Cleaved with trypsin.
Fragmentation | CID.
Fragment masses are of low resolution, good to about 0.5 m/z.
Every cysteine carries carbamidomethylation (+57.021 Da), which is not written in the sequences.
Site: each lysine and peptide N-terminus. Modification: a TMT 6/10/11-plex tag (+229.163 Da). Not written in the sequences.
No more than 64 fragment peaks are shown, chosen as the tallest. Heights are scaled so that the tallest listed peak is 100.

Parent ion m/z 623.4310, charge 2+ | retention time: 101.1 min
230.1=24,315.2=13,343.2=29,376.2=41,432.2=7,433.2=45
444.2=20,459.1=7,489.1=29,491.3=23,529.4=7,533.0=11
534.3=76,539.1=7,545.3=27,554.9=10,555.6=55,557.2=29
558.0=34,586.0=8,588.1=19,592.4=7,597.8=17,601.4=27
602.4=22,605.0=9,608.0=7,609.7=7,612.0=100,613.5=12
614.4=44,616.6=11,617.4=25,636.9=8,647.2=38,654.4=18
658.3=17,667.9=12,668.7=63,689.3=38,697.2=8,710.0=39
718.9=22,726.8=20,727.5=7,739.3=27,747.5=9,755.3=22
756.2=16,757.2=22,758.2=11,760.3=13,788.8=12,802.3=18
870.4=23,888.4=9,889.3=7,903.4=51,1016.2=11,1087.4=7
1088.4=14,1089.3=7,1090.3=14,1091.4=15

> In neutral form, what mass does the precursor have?
The expression (m/z − 1.00728) × 2 evaluates to 1244.847 Da.

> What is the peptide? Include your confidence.
LTLTVIK
Assignment confidence: 0.99

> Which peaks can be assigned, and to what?
376.2: y1
489.1: y2
588.1: y3
689.3: y4
802.3: y5
903.4: y6
343.2: b1
444.2: b2
557.2: b3
658.3: b4
757.2: b5
870.4: b6
539.1: b3-H2O
739.3: b5-H2O
315.2: a1
529.4: a3
614.4: precursor-H2O++
758.2: b5 isotope

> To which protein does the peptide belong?
Synaptotagmin-6 (Syt6, Q9R0N8), residues 379 to 385.

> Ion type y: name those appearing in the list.
y1, y2, y3, y4, y5 and y6.

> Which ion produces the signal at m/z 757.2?
m/z 757.2 is identified as b5, representing the first 5 residues (LTLTV), charge 1+.